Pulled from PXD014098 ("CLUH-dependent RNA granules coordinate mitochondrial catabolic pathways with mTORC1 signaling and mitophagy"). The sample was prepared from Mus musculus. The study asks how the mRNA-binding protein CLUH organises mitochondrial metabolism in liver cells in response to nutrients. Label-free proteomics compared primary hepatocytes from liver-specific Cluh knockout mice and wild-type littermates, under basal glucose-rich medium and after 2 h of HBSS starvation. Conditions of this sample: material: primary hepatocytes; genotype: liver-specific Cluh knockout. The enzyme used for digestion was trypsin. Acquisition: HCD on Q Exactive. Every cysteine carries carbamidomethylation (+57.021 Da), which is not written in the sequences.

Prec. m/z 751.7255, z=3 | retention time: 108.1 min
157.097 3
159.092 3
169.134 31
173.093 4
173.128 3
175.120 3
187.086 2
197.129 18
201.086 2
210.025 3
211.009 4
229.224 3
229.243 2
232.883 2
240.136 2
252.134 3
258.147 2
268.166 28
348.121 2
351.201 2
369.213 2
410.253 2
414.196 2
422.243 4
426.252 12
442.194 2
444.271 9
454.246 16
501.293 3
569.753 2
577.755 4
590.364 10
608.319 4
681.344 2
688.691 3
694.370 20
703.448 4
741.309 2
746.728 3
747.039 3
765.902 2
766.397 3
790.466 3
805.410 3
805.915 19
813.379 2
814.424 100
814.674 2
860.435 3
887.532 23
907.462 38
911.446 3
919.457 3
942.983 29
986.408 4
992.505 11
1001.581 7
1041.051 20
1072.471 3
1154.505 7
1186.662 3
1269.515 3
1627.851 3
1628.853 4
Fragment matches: 590.364 (y5) | 703.448 (y6) | 887.532 (y8) | 444.271 (y8++) | 1001.581 (y9) | 501.293 (y9++) | 1186.662 (y11) | 765.902 (y14++) | 1627.851 (y15) | 814.424 (y15++) | 907.462 (y16++) | 942.983 (y17++) | 992.505 (y18++) | 1041.051 (y19++) | 694.370 (y19+++) | 173.093 (b2) | 369.213 (b4) | 805.410 (y15-H2O++) | 805.915 (y15-NH3++) | 252.134 (b3-H2O) | 351.201 (b4-H2O) | 422.243 (b5-H2O) | 608.319 (b6-H2O) | 169.134 (internal-PV-CO) | 197.129 (internal-PV) | 268.166 (internal-PVA) | 442.194 (internal-PSQE) | 454.246 (internal-PVAW) | 159.092 (immonium W) | 766.397 (y14++ isotope) | 1628.853 (y15 isotope)
Matches: {"ATPVAWPSQEGQNPSLSSIRK": "very strong"}
Mods: none
Molecular formula: C98H157N29O32
Theoretical neutral mass: 2252.1549 Da
Mass error: -0.1 ppm
Share of listed intensity explained: 81%
Cleavages seen: 11 of 20
Taxon: Mus musculus
Peptide ends: one end was not made by the enzyme
Residues the ladder does not order: A1-T2, S8-E10, G11-Q12, P14-S15, S17-K21